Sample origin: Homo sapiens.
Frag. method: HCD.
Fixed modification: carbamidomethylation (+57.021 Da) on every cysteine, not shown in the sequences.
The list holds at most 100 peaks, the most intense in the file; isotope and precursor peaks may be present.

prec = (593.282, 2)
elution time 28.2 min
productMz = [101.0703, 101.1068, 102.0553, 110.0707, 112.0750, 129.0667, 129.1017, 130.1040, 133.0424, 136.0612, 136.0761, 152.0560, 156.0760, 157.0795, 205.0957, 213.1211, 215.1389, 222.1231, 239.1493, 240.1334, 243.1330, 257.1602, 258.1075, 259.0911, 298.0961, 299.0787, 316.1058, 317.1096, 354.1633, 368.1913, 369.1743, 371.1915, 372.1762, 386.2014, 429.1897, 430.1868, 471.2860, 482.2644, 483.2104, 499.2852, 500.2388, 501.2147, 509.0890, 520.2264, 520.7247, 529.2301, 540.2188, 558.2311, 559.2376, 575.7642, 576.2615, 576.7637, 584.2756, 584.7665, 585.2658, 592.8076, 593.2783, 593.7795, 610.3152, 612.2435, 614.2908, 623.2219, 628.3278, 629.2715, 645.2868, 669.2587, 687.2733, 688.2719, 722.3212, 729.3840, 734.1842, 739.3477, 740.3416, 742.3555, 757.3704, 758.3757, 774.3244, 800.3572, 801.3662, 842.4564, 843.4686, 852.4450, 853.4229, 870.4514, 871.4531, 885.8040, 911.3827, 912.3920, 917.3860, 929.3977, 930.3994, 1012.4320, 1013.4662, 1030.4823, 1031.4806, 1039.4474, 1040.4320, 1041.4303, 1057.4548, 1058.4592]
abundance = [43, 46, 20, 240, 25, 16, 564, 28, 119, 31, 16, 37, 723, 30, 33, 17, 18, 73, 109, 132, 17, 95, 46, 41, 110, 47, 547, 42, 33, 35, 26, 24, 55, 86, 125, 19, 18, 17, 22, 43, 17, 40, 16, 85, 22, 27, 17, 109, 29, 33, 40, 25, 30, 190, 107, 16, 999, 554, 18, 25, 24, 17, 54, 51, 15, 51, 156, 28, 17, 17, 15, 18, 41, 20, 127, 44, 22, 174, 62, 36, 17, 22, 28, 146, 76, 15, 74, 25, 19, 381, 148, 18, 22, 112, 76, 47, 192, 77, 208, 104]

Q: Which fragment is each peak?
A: y1 at 156.08, y2 at 316.11, y3 at 429.19, y4 at 558.23, y5 at 687.27, y6 at 800.36, y7 at 929.40, y8 at 1057.45, y8^2 at 529.23, b2 at 257.16, b3 at 386.20, b4 at 499.29, b5 at 628.33, b6 at 757.37, b7 at 870.45, b8 at 1030.48, y2-18 at 298.10, y4-18 at 540.22, y5-18 at 669.26, y7-18 at 911.38, y8-18 at 1039.45, y8-17 at 1040.43, y8-18^2 at 520.23, b2-18 at 239.15, b2-17 at 240.13, b3-18 at 368.19, b3-17 at 369.17, b5-18 at 610.32, b6-17 at 740.34, b7-18 at 852.45, b7-17 at 853.42, a1 at 101.11, a7 at 842.46, precursor-18^2 at 584.28, precursor-17^2 at 584.77, precursor^2 at 593.28, internal-EL-28 at 215.14, internal-EL at 243.13, internal-QE at 258.11, internal-EE at 259.09, internal-ELE-18 at 354.16, internal-QEL at 371.19, internal-ELE at 372.18, internal-ELEE at 501.21, immonium Q at 101.07, immonium E at 102.06, immonium H at 110.07, immonium C(cam) at 133.04, y1 M+1 at 157.08, y2 M+1 at 317.11, y8-18^2 M+1 at 520.72, y4 M+1 at 559.24, precursor-17^2 M+1 at 585.27, precursor^2 M+1 at 593.78, y5 M+1 at 688.27, b6 M+1 at 758.38, y6 M+1 at 801.37, b7 M+1 at 871.45, y7-18 M+1 at 912.39, y7 M+1 at 930.40, b8 M+1 at 1031.48, y8-17 M+1 at 1041.43, y8 M+1 at 1058.46

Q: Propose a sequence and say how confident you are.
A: KQELEEICH [very strong]